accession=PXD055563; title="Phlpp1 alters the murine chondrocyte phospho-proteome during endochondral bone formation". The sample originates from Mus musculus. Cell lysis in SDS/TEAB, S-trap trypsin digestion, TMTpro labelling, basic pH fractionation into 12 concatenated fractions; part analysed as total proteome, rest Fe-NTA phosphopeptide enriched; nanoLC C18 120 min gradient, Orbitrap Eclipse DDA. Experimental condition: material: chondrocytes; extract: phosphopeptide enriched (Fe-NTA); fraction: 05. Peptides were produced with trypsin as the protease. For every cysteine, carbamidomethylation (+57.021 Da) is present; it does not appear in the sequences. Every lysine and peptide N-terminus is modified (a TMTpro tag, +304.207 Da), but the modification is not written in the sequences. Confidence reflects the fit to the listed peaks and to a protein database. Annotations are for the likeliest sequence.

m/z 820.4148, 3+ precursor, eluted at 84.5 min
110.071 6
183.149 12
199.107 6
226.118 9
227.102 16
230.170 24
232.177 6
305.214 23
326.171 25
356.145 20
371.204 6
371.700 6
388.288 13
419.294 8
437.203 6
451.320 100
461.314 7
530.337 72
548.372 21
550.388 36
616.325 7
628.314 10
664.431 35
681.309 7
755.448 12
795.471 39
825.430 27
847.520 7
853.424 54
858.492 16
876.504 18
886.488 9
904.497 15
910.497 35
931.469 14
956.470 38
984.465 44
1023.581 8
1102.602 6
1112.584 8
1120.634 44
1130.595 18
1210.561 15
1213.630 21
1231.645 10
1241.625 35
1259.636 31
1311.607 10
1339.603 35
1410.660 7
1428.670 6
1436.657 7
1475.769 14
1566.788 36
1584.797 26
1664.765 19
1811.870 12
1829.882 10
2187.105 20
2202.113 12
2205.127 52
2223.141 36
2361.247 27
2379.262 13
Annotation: 451.320 -> y1 +K, 550.388 -> y2 +V, 664.431 -> y3 +N, 795.471 -> y4 +M, 910.497 -> y5 +D, 1023.581 -> y6 +L, 1120.634 -> y7 +P, 1475.769 -> y10 +PEE, 461.314 -> b1 +R, 628.314 -> b2 +S(ph), 853.424 -> b4 +PQ, 984.465 -> b5 +M, 1210.561 -> b7 +PE, 1339.603 -> b8 +E, 1436.657 -> b9 +P, 1664.765 -> b11 +LD, 530.337 -> b2-H3PO4, 755.448 -> b4-H3PO4, 886.488 -> b5-H3PO4, 1112.584 -> b7-H3PO4, 1241.625 -> b8-H3PO4, 1566.788 -> b11-H3PO4, 1811.870 -> b13-H3PO4, 825.430 -> a4, 956.470 -> a5, 1311.607 -> a8, 199.107 -> internal-PE-CO, 226.118 -> internal-PQ, 227.102 -> internal-PE, 326.171 -> internal-PLD, 356.145 -> internal-PEE, 681.309 -> internal-PEEPLD, 305.214 -> cleaved tag
Shortlist:
1. RS(ph)PQMPEEPLDMNVK (0.99)
Mods: phosphorylation on S2 | Formula: C90[13C]14H174N23[15N]4O34PS2 | Theoretical neutral mass: 2458.2247 Da | Mass error: -0.9 ppm | Explained intensity: 64% | Bonds covered: 12 of 14 | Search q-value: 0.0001 | Protein match: Protein Jade-3 (Jade3, Q6IE82)